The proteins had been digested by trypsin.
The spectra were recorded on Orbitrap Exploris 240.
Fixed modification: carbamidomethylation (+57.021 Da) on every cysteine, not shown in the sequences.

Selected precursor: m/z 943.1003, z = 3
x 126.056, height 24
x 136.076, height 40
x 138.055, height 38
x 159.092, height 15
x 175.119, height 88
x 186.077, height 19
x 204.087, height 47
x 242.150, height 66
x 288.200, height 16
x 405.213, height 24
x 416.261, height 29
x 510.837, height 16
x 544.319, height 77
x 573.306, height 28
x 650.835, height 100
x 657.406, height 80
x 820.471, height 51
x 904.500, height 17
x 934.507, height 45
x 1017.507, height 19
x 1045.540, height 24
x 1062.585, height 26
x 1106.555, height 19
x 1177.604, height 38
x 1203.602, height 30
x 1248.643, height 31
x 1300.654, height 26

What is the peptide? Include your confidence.
1) IQYSVNWEDEGEEADQNYIQQIR: confident

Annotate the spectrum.
175.119 → y1 +R
288.200 → y2 +I
416.261 → y3 +Q
544.319 → y4 +Q
657.406 → y5 +I
820.471 → y6 +Y
934.507 → y7 +N
1062.585 → y8 +Q
1177.604 → y9 +D
1248.643 → y10 +A
242.150 → b2 +IQ
405.213 → b3 +Y
1045.540 → y8-NH3
573.306 → b5-H2O
136.076 → Imm-Y
159.092 → Imm-W

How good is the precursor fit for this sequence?
Calculated m/z 943.0984 implies an error of +2.0 ppm.

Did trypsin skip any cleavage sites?
No missed cleavages.

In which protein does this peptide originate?
Berberine bridge enzyme-like 21 (OLEA9_A087760, A0A8S0TPM4), residues 424 to 446.